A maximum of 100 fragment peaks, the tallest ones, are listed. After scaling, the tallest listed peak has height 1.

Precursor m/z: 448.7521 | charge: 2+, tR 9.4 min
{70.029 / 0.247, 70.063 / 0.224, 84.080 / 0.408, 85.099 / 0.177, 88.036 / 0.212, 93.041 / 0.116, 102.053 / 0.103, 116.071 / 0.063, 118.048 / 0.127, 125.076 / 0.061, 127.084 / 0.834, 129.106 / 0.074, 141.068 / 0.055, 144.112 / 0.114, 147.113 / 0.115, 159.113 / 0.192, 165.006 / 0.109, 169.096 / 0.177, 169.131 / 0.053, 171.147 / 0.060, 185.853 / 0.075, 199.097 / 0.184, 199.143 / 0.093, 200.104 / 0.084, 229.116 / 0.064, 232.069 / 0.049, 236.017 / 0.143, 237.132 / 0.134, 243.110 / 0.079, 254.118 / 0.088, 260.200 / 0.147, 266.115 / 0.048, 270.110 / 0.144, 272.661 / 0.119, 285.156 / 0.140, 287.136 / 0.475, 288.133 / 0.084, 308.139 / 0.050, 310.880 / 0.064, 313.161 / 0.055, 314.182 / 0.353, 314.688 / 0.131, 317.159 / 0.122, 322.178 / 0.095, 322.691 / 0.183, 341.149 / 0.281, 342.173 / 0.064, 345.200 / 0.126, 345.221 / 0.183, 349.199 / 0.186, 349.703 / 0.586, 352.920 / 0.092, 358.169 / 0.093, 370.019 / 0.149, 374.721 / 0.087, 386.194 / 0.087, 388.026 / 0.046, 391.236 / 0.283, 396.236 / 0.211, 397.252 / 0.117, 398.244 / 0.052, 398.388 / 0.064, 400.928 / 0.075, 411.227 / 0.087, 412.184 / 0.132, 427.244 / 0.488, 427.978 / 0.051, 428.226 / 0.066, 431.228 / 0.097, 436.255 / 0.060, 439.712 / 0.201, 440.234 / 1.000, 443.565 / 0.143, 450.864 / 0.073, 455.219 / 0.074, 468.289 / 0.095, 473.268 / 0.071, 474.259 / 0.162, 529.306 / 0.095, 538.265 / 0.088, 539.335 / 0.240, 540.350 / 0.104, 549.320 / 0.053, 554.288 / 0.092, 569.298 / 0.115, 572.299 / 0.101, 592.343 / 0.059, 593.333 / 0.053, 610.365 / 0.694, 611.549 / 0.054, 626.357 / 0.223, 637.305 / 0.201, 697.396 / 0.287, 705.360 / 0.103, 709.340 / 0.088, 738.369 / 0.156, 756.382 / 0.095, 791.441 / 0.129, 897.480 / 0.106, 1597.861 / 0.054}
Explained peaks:
147.11: y1
260.20: y2
397.25: y3
468.29: y4
539.34: y5
610.37: y6
391.24: y7^2
287.14: b2
358.17: b3
637.31: b6
593.33: y6-NH3
270.11: b2-NH3
341.15: b3-NH3
412.18: b4-NH3
440.23: parent-NH3^2
314.18: internal K(carb)AA
84.08: Imm-K-NH3
Suggested sequence: DK(carb)AAAHLK
Confidence in the match: high
Mods: carbamylation on K2
Elemental formula: C38H65N13O12
Mass error: +2.3 ppm
Cleavages seen: 7 of 7
Precursor neutral mass: 895.490 Da
Order not fixed by the main ion series: none

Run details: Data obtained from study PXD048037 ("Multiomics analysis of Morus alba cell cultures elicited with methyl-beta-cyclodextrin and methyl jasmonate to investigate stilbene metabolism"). Organism(s): Morus alba. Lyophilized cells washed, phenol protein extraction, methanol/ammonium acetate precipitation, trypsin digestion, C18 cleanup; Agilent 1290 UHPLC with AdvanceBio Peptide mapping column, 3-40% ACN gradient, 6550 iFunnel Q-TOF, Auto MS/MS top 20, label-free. Cleavage enzyme: trypsin. The mass spectrometer used was 6550 iFunnel Q-TOF LC/MS, with CID as the fragmentation method.